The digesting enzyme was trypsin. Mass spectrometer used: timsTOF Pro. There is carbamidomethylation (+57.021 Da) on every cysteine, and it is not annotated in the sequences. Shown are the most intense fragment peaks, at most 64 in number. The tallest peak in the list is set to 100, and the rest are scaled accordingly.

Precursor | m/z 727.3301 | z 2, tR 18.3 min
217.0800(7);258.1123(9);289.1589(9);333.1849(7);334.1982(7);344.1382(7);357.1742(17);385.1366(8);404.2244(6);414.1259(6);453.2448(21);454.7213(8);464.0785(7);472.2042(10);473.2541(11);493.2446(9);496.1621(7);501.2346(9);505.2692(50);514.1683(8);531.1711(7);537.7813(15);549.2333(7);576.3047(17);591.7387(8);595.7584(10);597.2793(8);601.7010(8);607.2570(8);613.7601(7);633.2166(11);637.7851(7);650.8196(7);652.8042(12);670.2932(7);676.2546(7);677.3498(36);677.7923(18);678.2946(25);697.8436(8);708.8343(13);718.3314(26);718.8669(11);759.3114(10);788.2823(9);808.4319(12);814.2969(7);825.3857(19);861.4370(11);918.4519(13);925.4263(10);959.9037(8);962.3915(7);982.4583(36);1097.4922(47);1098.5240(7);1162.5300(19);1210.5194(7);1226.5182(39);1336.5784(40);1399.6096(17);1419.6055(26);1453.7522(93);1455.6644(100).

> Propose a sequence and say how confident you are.
VQEDGTM(+15.99)TATATGR, very high

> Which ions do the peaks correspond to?
333.18 -> y3, 357.17 -> b3, 404.22 -> y4, 472.20 -> b4, 505.27 -> y5, 576.30 -> y6, 613.76 -> y12^2, 677.35 -> y7, 677.79 -> y13^2, 678.29 -> y13^2 iso1, 718.33 -> parent-H2O^2, 861.44 -> y9-CH4SO, 918.45 -> y10-CH4SO, 925.43 -> y9, 982.46 -> y10, 1097.49 -> y11, 1162.53 -> y12-CH4SO, 1226.52 -> y12, 1336.58 -> y13-H2O